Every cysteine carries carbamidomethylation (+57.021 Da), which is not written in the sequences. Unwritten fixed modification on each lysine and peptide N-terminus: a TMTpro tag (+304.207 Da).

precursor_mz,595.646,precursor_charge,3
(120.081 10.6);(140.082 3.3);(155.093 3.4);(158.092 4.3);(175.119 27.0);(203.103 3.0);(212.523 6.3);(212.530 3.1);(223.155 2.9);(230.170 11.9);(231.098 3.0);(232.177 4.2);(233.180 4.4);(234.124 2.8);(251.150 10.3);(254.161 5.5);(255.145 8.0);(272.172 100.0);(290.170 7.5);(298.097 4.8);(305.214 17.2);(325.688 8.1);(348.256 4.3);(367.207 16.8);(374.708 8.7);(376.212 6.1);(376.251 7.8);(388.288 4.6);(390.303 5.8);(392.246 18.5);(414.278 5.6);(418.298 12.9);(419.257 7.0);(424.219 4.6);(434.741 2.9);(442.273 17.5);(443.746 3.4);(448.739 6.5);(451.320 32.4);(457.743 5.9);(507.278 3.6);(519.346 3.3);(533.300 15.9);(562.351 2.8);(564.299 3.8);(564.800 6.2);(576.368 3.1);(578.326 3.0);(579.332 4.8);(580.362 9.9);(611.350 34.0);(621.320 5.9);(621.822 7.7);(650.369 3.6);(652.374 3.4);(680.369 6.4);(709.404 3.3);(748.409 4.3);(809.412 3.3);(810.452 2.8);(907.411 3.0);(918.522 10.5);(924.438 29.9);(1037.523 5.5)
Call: NNFEDLHCK
How sure: 98%
Modifications: only the fixed ones | Formula: C65[13C]14H123N17[15N]4O23S | Calculated mass: 1783.9172 Da | Order taken from the database: none
Explained peaks:
Imm-F 120.081
intact tag 305.214
y3++ 374.708
b1 419.257
y1 451.320
b2 533.300
y2 611.350
a3 652.374
b3 680.369
y3 748.409
b4 809.412
b5-NH3 907.411
b5 924.438
b6 1037.523

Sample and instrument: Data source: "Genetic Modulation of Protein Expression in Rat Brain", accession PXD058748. The sample is from Rattus norvegicus. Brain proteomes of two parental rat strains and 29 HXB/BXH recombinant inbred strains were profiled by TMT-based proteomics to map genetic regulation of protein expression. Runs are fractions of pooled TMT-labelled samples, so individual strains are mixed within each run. Recorded for this sample: material: whole brain. Protease used: trypsin. Mass spectrometer Orbitrap Fusion, fragmentation HCD.